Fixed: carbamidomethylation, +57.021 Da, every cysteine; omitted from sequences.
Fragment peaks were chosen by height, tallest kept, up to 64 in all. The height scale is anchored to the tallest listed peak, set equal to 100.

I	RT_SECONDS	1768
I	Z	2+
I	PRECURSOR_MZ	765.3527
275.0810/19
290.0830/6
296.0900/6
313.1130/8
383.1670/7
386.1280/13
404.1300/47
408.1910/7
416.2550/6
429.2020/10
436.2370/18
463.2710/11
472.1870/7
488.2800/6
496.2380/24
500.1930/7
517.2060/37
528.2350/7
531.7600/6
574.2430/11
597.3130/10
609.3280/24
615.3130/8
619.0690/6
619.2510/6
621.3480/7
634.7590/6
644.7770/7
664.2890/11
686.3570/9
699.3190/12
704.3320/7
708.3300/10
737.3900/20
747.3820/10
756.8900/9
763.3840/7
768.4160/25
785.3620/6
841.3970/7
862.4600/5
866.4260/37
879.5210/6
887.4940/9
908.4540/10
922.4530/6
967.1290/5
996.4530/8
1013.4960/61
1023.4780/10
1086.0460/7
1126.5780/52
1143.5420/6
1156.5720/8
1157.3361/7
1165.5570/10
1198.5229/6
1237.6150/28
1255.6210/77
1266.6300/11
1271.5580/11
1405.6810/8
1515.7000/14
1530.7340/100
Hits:
- NCELFEQLGEYK, 0.99
Formula: C67H100N16O23S | Intensity explained: 48% | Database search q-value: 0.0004 | Observed mass: 1528.691 Da | Peptide ends: one end was not made by the enzyme | Order not fixed by the main ion series: G9-K12
Identified fragments:
  275.0810 b2
  290.0830 int CE
  404.1300 b3
  496.2380 y4
  517.2060 b4
  609.3280 y5
  699.3190 y11-H2O++
  708.3300 y11++
  737.3900 y6
  866.4260 y7
  996.4530 y8-NH3
  1013.4960 y8
  1126.5780 y9
  1237.6150 y10-H2O
  1255.6210 y10

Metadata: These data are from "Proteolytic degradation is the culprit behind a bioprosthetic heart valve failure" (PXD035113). Sample: Homo sapiens. The digestion used trypsin. MS instrument: maXis.